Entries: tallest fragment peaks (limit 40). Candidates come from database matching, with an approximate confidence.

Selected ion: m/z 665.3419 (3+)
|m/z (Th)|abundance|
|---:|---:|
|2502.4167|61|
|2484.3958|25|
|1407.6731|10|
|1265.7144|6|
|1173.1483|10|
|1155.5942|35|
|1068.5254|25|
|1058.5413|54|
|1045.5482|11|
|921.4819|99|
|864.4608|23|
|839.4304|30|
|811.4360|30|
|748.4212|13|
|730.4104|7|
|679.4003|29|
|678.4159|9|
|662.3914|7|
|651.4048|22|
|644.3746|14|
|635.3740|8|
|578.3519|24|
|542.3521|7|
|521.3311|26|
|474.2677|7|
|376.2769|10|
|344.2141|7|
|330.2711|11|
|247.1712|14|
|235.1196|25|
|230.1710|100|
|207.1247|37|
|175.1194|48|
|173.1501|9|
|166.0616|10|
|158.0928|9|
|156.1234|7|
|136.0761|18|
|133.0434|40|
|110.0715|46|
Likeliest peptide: K[+229.1629]YGTC[+57.0215]PHGGYGLGLER
Chance of being right: 0.70
Runners-up: [+229.1629]-KYGTC[+57.0215]PHGGYGLGLER - 0.30
The doubt is over which residue is modified.
From protein: Asparagine--tRNA ligase, cytoplasmic (NARS1, O43776)
Peak identities, assuming the first: 110.07: immonium H, 133.04: immonium C(cam), 136.08: immonium Y, 158.09: y1-NH3, 175.12: y1, 207.12: internal-PH-CO, 230.17: intact tag, 235.12: internal-PH, 330.27: a1, 474.27: y4, 521.33: b2, 578.35: b3, 644.37: y6, 651.40: a4, 679.40: b4, 811.44: a5, 839.43: b5, 864.46: y8, 921.48: y9, 1058.54: y10, 1155.59: y11, 1407.67: b11

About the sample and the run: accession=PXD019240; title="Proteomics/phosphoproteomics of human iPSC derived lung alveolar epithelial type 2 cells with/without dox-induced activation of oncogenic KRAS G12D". The analysed material came from Homo sapiens. The sample: strain: iPSC line with NKX2-1 GFP and SFTPC tdTomato reporters; material: iPSC-derived alveolar epithelial type 2 cells; genotype: doxycycline-inducible KRAS G12D in AAVS1; extract: whole proteome; tmt mix: doxycycline vs vehicle. The protein sample was treated with trypsin for digestion. The measurements were made on Q Exactive HF-X. These are deconvoluted peaks, so an ion of higher charge, the precursor included, can appear at its 1+ m/z.